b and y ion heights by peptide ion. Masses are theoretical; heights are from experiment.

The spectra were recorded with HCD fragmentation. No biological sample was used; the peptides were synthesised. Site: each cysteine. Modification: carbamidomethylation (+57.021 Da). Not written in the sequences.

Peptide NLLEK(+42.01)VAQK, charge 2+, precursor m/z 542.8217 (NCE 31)
• [147.113 8] [y1]
• [228.134 39] [b2]
• [275.171 7] [y2]
• [341.218 21] [b3]
• [346.208 21] [y3]
• [429.258 10] [y7^2]
• [445.277 15] [y4]
• [470.261 4] [b4]
• [485.800 1] [y8^2]
• [615.382 28] [y5]
• [640.366 2] [b5]
• [739.435 1] [b6]
• [744.425 68] [y6]
• [857.509 100] [y7]
• [970.593 2] [y8]

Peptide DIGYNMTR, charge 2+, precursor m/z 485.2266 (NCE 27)
• [175.119 3] [y1]
• [229.118 15] [b2]
• [276.167 2] [y2]
• [286.140 7] [b3]
• [407.207 4] [y3]
• [521.250 15] [y4]
• [684.313 8] [y5]
• [741.335 100] [y6]

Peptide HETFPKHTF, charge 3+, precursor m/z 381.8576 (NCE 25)
• [166.086 98] [y1]
• [267.109 55] [b2]
• [267.134 33] [y2]
• [315.174 50] [y5^2]
• [368.156 94] [b3]
• [404.193 28] [y3]
• [439.219 50] [b7^2]
• [489.743 100] [b8^2]
• [515.225 36] [b4]
• [532.288 12] [y4]
• [629.341 56] [y5]
• [740.373 28] [b6]

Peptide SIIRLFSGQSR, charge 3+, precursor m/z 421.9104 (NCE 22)
• [201.123 7] [b2]
• [447.231 4] [y4]
• [475.762 5] [y8^2]
• [532.304 100] [y9^2]
• [534.263 8] [y5]
• [583.393 2] [b5]
• [588.846 3] [y10^2]
• [730.461 2] [b6]

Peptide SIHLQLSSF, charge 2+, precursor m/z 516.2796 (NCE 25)
• [166.086 100] [y1]
• [201.123 4] [b2]
• [253.118 88] [y2]
• [290.166 2] [b5^2]
• [338.182 13] [b3]
• [340.150 13] [y3]
• [346.708 3] [b6^2]
• [390.224 7] [b7^2]
• [416.222 4] [y7^2]
• [433.740 6] [b8^2]
• [451.266 15] [b4]
• [453.234 4] [y4]
• [579.325 40] [b5]
• [692.409 58] [b6]
• [779.441 55] [b7]
• [831.436 9] [y7]
• [866.473 25] [b8]